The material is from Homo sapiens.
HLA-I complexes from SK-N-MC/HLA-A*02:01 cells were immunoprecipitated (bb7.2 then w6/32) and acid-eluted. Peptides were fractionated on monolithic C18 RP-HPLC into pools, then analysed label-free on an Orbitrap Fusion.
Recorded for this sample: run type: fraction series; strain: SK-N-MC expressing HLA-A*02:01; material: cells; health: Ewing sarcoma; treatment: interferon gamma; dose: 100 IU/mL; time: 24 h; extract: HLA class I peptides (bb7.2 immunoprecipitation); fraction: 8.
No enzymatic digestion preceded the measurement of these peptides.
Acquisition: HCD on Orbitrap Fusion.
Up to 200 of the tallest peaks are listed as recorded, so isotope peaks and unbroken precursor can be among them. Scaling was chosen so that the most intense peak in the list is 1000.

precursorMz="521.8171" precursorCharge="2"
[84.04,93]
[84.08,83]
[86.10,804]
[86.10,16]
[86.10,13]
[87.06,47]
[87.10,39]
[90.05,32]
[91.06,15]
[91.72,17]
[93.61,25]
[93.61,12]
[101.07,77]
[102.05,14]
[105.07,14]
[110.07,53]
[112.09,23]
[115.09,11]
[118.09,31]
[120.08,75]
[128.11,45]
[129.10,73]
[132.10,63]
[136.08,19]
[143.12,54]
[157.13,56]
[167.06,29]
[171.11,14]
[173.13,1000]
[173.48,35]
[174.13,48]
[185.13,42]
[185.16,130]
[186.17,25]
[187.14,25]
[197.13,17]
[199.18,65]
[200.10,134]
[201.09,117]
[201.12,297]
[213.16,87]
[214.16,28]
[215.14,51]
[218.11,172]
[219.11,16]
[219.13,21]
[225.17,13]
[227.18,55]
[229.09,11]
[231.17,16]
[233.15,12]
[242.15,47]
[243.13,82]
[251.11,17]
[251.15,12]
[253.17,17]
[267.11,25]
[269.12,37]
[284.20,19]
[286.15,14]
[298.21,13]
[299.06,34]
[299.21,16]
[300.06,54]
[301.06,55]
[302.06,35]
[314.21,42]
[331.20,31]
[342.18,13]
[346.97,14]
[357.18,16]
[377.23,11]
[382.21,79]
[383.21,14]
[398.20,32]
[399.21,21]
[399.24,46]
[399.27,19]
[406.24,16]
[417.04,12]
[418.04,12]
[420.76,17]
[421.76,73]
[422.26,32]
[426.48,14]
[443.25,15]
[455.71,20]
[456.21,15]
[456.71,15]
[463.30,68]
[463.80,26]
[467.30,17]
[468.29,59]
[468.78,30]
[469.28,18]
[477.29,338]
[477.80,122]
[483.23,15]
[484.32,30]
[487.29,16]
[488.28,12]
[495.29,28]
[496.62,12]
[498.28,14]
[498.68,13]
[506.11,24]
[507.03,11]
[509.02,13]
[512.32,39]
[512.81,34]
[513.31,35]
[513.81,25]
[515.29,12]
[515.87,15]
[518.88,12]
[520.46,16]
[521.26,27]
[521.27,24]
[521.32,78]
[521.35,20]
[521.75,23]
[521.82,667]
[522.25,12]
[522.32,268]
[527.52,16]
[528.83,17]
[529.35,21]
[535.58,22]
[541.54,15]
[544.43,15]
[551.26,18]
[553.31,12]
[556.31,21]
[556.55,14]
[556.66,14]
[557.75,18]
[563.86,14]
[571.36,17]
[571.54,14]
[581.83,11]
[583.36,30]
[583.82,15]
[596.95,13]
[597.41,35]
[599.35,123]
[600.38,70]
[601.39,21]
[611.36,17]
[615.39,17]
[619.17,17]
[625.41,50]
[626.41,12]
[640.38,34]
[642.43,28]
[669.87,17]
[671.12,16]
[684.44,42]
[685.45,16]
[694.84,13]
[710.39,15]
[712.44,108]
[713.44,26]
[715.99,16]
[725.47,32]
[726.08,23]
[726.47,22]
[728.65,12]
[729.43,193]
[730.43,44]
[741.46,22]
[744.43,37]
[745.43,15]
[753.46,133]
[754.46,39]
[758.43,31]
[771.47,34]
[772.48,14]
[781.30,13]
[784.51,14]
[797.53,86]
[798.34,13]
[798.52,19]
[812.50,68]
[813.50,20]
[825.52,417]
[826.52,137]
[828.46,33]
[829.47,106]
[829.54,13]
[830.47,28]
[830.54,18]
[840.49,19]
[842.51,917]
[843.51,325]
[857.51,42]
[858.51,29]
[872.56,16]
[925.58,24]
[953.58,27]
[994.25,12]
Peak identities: 90.05 = y1, 218.11 = y2, 331.20 = y3, 600.38 = y5, 729.43 = y6, 842.51 = y7, 421.76 = y7 2+, 201.12 = b2, 314.21 = b3, 443.25 = b4, 599.35 = b5, 712.44 = b6, 825.52 = b7, 953.58 = b8, 477.29 = b8 2+, 200.10 = y2-H2O, 201.09 = y2-NH3, 583.36 = y5-NH3, 468.29 = b8-H2O 2+, 468.78 = b8-NH3 2+, 173.13 = a2, 571.36 = a5, 684.44 = a6, 797.53 = a7, 925.58 = a8, 512.81 = precursor-H2O 2+, 513.31 = precursor-NH3 2+, 521.82 = precursor 2+, 199.18 = internal IL-CO, 215.14 = internal LE-CO, 227.18 = internal IL, 242.15 = internal LQ, 243.13 = internal LE, 286.15 = internal ER, 399.24 = internal LER, 512.32 = internal ILER, 84.04 = Imm-E-H2O, 86.10 = Imm-L/I, 101.07 = Imm-Q, 102.05 = Imm-E, 112.09 = Imm-R-NH3, 174.13 = a2 isotope, 422.26 = y7 2+ isotope, 469.28 = b8-NH3 2+ isotope, 477.80 = b8 2+ isotope, 513.81 = precursor-NH3 2+ isotope, 522.32 = precursor 2+ isotope, 601.39 = y5 isotope, 685.45 = a6 isotope, 713.44 = b6 isotope, 730.43 = y6 isotope, 798.52 = a7 isotope, 826.52 = b7 isotope, 843.51 = y7 isotope
Best match: SILERLLQA
ID confidence: confident, 99%
Formula: C46H83N13O14
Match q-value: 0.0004
Protein: 26S proteasome non-ATPase regulatory subunit 5 (PSMD5, Q16401)
Protein's organism: Homo sapiens
Order taken from the database: S1-I2